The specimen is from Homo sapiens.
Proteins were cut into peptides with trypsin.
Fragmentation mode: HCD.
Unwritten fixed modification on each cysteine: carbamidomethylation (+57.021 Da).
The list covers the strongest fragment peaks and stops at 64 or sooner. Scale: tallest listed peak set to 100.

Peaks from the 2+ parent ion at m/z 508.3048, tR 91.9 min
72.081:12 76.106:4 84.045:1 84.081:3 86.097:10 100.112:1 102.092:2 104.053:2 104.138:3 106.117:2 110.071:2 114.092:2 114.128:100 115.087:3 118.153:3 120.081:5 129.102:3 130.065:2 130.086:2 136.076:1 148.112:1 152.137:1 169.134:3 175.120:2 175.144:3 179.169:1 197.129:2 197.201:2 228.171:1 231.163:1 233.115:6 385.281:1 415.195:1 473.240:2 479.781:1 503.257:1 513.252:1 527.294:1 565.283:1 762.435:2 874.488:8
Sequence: (+42.01)-VLTFQPLR (40%); else KKPRHHGR (5%)
What each peak is for the first candidate: 175.120 -> y(1), 114.092 -> a(1), 72.081 -> imm(V), 84.045 -> imm(Q-NH3), 86.097 -> imm(L/I), 120.081 -> imm(F)